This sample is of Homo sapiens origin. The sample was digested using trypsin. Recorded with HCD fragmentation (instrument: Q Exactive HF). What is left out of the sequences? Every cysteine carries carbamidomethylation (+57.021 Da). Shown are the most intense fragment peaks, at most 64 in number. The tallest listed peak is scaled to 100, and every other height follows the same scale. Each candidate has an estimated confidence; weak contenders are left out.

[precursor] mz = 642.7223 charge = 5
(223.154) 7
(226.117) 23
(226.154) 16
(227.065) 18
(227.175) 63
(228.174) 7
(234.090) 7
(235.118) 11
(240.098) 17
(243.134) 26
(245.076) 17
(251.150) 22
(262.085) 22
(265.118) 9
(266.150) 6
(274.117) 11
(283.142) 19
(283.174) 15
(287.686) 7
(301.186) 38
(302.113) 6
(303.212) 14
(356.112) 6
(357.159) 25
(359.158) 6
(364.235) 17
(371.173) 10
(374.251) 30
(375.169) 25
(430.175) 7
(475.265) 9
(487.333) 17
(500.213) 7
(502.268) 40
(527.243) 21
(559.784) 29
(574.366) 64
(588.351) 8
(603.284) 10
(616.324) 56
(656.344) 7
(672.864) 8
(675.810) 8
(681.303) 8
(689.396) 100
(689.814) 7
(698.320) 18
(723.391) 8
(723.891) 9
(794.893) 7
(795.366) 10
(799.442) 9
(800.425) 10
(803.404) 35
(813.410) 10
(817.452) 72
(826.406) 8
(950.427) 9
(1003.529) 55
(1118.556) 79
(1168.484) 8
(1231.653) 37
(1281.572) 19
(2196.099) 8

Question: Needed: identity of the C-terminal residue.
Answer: Arginine, R.

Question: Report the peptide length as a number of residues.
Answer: Residue count: 27.

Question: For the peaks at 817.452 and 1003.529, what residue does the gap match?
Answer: Peak-to-peak difference 186.077; matches tryptophan (W), residue mass 186.079.

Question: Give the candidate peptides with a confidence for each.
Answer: ILEDEPHSKDETPLCTLLDWQDSLAKR [firm]

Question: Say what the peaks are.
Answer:
- y_6, 689.40
- y_9, 1118.56
- y_7, 817.45
- y_5, 574.37
- b_2, 227.18
- y_10(2+), 616.32
- y_8, 1003.53
- y_8(2+), 502.27
- y_13(2+), 803.40
- y_3, 374.25
- y_9(2+), 559.78
- LE internal, 243.13
- LCT-H2O internal, 357.16
- LCT internal, 375.17
- CT internal, 262.09
- ED-H2O internal, 227.07
- y_4, 487.33
- ED internal, 245.08
- y_2, 303.21
- PH internal, 235.12
- DW-CO internal, 274.12
- PLC internal, 371.17
- y_7-NH3, 800.43
- y_7-H2O, 799.44
- y_12(2+) 13C, 723.89
- y_12(2+), 723.39
- y_11(2+), 672.86
- DWQ internal, 430.18
- y_13-NH3(2+), 794.89
- CT-CO internal, 234.09
- y_5(2+), 287.69
- DW internal, 302.11

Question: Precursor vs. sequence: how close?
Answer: Calc. m/z 642.7215, error +1.3 ppm.

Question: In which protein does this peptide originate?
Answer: AT-rich interactive domain-containing protein 1A (ARID1A, O14497), residues 1954 to 1980.